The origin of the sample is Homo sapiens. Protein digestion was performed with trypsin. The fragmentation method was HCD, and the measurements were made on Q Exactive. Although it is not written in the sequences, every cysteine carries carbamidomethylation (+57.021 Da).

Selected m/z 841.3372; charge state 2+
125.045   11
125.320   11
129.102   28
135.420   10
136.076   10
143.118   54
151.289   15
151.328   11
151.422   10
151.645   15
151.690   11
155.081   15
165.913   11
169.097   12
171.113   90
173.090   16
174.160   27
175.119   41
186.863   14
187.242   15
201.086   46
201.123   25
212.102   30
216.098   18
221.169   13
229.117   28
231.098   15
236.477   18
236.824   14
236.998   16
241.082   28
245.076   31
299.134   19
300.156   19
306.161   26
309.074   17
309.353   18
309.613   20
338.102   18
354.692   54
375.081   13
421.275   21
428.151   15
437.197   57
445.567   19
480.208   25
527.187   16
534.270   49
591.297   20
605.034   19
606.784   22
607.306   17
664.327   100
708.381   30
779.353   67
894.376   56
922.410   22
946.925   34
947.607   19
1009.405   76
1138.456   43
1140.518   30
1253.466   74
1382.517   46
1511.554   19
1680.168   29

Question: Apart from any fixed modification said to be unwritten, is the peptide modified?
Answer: No.

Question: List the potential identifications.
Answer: VAEEDEDDDGGIMMR
Probability correct: 0.99
Could also be: n/a

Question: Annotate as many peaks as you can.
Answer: 143.118 -> a2, 171.113 -> b2, 173.090 -> internal AE-CO, 175.119 -> y1, 201.086 -> internal AE, 245.076 -> internal ED, 300.156 -> b3, 306.161 -> y2, 437.197 -> y3, 607.306 -> y5, 664.327 -> y6, 779.353 -> y7, 894.376 -> y8, 1009.405 -> y9, 1138.456 -> y10, 1253.466 -> y11, 1382.517 -> y12, 1511.554 -> y13